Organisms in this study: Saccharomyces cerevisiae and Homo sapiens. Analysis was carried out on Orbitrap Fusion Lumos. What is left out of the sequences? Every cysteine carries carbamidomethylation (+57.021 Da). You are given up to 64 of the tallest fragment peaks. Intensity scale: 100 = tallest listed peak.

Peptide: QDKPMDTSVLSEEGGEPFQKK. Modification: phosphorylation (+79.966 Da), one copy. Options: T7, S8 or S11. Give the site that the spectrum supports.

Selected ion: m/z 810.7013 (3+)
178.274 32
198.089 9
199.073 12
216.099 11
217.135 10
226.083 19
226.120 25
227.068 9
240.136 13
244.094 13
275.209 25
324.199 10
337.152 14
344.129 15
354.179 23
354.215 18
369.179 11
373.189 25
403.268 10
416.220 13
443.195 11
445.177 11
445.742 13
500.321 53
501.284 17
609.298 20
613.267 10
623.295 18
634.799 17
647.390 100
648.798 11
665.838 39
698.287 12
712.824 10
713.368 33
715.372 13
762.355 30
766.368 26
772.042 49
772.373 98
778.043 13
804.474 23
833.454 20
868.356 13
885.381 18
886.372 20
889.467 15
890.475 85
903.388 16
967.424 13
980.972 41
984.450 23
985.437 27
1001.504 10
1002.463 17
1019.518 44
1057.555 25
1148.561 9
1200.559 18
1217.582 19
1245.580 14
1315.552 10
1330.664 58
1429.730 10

The signal assigned to b8 at 903.388 and y11 at 1315.552 is compatible with S11 and not with S8. Supporting ion data: b8 at 903.388 and y11 at 1315.552. Fit: S11, not T7. The site turns out to be S11: QDKPMDTSVLS(ph)EEGGEPFQKK.

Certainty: 0.99
Peak assignments: 647.390 y5, 890.475 y8, 1330.664 y12-H3PO4, 1019.518 y9, 980.972 y18-H3PO4++, 665.838 y12-H3PO4++, 985.437 b9-NH3, 275.209 y2, 373.189 int PFQ, 226.120 b4-H2O++, 354.179 b3-H2O, 984.450 b9-H2O, 833.454 y7, 886.372 b8-NH3, 609.298 y11-H3PO4++, 226.083 b2-H2O, 1217.582 y11-H3PO4, 885.381 b8-H2O, 1002.463 b9, 501.284 int PFQK, 903.388 b8, 344.129 int PMD, 445.742 y8++, 778.043 precursor-H3PO4+++, 244.094 b2, 715.372 y13-H3PO4++, 698.287 b6-NH3, 216.099 a2, 445.177 int PMDT, 443.195 b8-H2O++, 324.199 y5++, 1001.504 y9-H2O, 1429.730 y13-H3PO4, 1315.552 y11, 403.268 y3, 227.068 b2-NH3, 1148.561 y10